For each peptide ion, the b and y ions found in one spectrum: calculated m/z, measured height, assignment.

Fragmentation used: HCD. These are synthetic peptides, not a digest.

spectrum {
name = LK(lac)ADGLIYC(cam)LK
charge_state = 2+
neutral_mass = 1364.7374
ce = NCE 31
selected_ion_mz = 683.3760
147.113: 54 y1,
260.197: 15 y2,
314.207: 100 b2,
348.691: 1 y5^2,
385.245: 32 b3,
392.234: 1 b7^2,
473.766: 1 b8^2,
500.271: 6 b4,
553.781: 1 b9^2,
557.293: 6 b5,
626.834: 3 y10^2,
670.377: 7 b6,
696.375: 1 y5,
783.461: 6 b7,
866.480: 9 y7,
1052.544: 1 y9
}

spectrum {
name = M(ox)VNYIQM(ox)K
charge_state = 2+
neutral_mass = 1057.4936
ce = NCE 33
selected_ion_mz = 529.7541
147.113: 100 y1,
294.148: 22 y2,
361.154: 17 b3,
535.291: 22 y4,
698.354: 26 y5,
812.397: 19 y6
}

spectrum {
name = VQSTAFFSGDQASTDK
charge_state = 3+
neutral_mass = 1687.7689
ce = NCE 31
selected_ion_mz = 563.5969
147.113: 94 y1,
228.134: 34 b2,
261.132: 13 y5^2,
262.140: 42 y2,
315.166: 7 b3,
325.161: 9 y6^2,
363.187: 46 y3,
382.675: 1 y7^2,
450.219: 43 y4,
454.701: 1 y9^2,
487.251: 15 b5,
521.257: 100 y5,
634.320: 31 b6,
649.315: 27 y6,
731.328: 3 y14^2,
764.342: 27 y7,
821.364: 48 y8,
908.396: 55 y9,
1055.464: 14 y10
}

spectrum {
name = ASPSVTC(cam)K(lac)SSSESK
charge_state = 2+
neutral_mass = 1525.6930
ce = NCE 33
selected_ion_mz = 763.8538
147.113: 60 y1,
159.076: 19 b2,
234.145: 85 y2,
343.161: 17 b4,
450.219: 22 y4,
537.251: 51 y5,
624.284: 100 y6,
824.400: 50 y7,
1368.631: 19 y12
}

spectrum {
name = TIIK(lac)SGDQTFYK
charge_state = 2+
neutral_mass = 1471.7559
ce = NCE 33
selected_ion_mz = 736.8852
147.113: 25 y1,
215.139: 84 b2,
310.176: 16 y2,
328.223: 5 b3,
457.245: 17 y3,
458.243: 5 b8^2,
558.292: 18 y4,
573.277: 10 y9^2,
629.819: 4 y10^2,
686.351: 13 y5,
686.361: 13 y11^2,
801.378: 6 y6,
858.399: 22 y7,
945.431: 100 y8,
1145.547: 49 y9,
1258.631: 31 y10
}

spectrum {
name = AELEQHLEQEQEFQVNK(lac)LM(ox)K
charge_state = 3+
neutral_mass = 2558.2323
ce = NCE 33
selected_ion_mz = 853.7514
147.113: 46 y1,
201.087: 95 b2,
294.148: 83 y2,
314.171: 20 b3,
407.232: 46 y3,
443.214: 12 b4,
475.733: 7 b8^2,
539.762: 10 b9^2,
571.272: 9 b5,
604.283: 18 b10^2,
607.348: 27 y4,
668.312: 17 b11^2,
708.331: 39 b6,
721.391: 100 y5,
732.834: 20 b12^2,
806.368: 27 b13^2,
820.460: 81 y6,
821.415: 41 b7,
948.518: 48 y7,
950.458: 100 b8,
1078.516: 70 b9,
1095.587: 56 y8,
1207.559: 69 b10,
1224.629: 35 y9,
1335.618: 18 b11,
1464.660: 32 b12,
1611.729: 12 b13
}

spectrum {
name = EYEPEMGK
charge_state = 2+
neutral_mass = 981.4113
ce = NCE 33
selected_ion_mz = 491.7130
147.113: 8 y1,
204.134: 28 y2,
281.139: 17 y5^2,
293.113: 8 b2,
335.175: 50 y3,
422.156: 1 b3,
464.217: 15 y4,
561.270: 100 y5,
690.313: 10 y6,
853.376: 2 y7
}

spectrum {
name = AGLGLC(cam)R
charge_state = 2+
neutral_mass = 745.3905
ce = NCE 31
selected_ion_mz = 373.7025
129.066: 9 b2,
175.119: 7 y1,
242.150: 4 b3,
253.131: 1 y4^2,
309.673: 9 y5^2,
335.150: 7 y2,
338.184: 1 y6^2,
412.255: 1 b5,
448.234: 14 y3,
505.255: 100 y4,
618.339: 14 y5,
675.361: 18 y6
}

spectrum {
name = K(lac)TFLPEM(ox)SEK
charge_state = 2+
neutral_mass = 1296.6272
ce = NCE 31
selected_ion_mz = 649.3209
147.113: 17 y1,
276.155: 3 y2,
302.171: 52 b2,
330.192: 1 b5^2,
363.187: 8 y3,
368.663: 3 y6^2,
449.239: 38 b3,
468.231: 3 b7^2,
510.223: 6 y4,
511.747: 20 b8^2,
562.324: 10 b4,
639.265: 1 y5,
736.318: 100 y6,
849.402: 25 y7,
996.471: 46 y8,
1022.486: 21 b8,
1097.518: 21 y9,
1151.529: 4 b9
}

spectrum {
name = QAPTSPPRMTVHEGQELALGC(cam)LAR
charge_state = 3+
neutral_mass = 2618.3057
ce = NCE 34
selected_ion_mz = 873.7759
175.119: 37 y1,
297.156: 5 b3,
345.192: 34 y6^2,
437.252: 11 y8^2,
501.774: 7 y9^2,
576.292: 13 y5,
689.376: 100 y6,
745.364: 5 b14^2,
835.442: 7 b8,
873.497: 67 y8,
1002.540: 49 y9,
1489.722: 7 b14,
1859.907: 4 b17
}